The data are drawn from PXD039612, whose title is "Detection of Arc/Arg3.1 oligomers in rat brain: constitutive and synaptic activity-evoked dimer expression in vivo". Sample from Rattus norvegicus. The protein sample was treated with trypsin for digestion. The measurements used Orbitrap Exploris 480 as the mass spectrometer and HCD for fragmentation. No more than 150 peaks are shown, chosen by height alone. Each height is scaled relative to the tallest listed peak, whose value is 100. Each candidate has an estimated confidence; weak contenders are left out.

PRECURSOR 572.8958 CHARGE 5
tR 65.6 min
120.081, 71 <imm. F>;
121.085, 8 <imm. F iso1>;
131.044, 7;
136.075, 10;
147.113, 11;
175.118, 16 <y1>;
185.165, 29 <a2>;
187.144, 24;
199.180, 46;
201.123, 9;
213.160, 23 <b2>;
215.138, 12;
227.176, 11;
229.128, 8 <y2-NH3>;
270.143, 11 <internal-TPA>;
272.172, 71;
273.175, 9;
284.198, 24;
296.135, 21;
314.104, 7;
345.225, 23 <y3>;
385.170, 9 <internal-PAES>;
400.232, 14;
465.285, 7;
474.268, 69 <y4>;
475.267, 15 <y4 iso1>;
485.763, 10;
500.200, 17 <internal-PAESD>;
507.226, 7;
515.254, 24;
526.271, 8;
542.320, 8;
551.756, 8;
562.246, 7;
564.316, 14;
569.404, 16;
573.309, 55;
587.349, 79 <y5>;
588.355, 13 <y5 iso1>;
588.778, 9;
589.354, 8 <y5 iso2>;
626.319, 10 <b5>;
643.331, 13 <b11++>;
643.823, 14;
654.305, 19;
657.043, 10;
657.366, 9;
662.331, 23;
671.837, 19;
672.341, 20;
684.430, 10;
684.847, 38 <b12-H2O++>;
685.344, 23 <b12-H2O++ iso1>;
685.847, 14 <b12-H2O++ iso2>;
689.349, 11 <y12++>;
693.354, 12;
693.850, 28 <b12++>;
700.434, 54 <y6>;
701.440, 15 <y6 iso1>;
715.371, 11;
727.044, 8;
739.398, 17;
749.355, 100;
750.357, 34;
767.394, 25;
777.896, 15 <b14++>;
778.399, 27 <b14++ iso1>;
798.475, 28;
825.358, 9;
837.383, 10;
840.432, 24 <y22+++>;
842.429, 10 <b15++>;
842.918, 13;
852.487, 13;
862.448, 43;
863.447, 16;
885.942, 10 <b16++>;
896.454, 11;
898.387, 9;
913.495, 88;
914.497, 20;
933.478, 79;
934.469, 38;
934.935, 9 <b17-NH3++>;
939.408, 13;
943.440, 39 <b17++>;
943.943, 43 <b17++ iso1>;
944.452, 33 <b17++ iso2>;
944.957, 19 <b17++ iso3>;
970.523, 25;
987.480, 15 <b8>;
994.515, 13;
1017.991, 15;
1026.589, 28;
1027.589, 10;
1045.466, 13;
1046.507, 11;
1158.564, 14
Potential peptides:
1. IVEFHHSHIGQTPAESDFQLLEVAR (prob. 99%)
Modified residues: none
Monoisotopic mass: 2859.4304 Da
Error: +4.3 ppm
Backbone bonds with an ion: 16 of 24
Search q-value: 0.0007
Organism: Rattus norvegicus
Measured neutral mass: 2859.443 Da
Stretches of unproven order: I1-V2, F4-H5, H6-H8, I9-Q11, F18-Q19, V23-A24